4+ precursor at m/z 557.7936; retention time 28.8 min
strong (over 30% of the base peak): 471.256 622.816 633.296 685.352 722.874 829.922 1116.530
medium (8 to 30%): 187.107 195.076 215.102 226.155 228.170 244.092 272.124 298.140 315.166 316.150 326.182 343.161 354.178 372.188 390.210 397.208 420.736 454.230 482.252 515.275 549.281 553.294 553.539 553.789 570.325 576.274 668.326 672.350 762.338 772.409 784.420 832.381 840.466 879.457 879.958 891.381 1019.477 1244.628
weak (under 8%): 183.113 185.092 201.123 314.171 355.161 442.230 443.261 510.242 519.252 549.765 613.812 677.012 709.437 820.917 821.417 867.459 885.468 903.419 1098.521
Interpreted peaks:
* 390.210 = y3
* 519.252 = y4
* 576.274 = y5
* 633.296 = y6
* 762.338 = y7
* 891.381 = y8
* 1019.477 = y9
* 510.242 = y9 2+
* 1116.530 = y10
* 1244.628 = y11
* 622.816 = y11 2+
* 672.350 = y12 2+
* 722.874 = y13 2+
* 482.252 = y13 3+
* 772.409 = y14 2+
* 515.275 = y14 3+
* 829.922 = y15 2+
* 879.457 = y16 2+
* 677.012 = y19 3+
* 372.188 = b4
* 471.256 = b5
* 570.325 = b6
* 685.352 = b7
* 784.420 = b8
* 885.468 = b9
* 1098.521 = y10-H2O
* 549.765 = y10-H2O 2+
* 613.812 = y11-H2O 2+
* 820.917 = y15-H2O 2+
* 183.113 = b2-NH3
* 354.178 = b4-H2O
* 355.161 = b4-NH3
* 454.230 = b5-NH3
* 668.326 = b7-NH3
* 867.459 = b9-H2O
* 443.261 = a5
* 553.294 = precursor-H2O 4+
* 553.539 = precursor-NH3 4+
* 187.107 = internal-DV-CO
* 201.123 = internal-VT
* 215.102 = internal-DV
* 226.155 = internal-KP
* 228.170 = internal-VK
* 244.092 = internal-AGD
* 272.124 = internal-GDV
* 298.140 = internal-DVT-H2O
* 314.171 = internal-DVV
* 316.150 = internal-DVT
* 343.161 = internal-AGDV
* 553.789 = precursor-NH3 4+ isotope
* 821.417 = y15-H2O 2+ isotope
* 879.958 = y16 2+ isotope
Putative peptide: KAGDVVDVTVKPKEEGGETNR
ID confidence: 0.99
Molecular formula: C93H158N28O35; Calculated mass: 2227.1444 Da; Intensity explained: 89%; Bonds covered: 16 of 20; From protein: Trigger factor (tig, Q8KB57); Protein's organism: Chlorobaculum tepidum; Measured neutral mass: 2227.145 Da; Order taken from the database: K1-A2, G3-D4, T19-R21

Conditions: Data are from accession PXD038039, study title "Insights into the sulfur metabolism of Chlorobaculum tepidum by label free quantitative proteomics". Origin (species): Chlorobaculum tepidum TLS. Recorded for this sample: material: extracellular sulfur globules; time: 40 hours post incubation. Proteins were cut into peptides with trypsin. The technique used to fragment the peptides was HCD.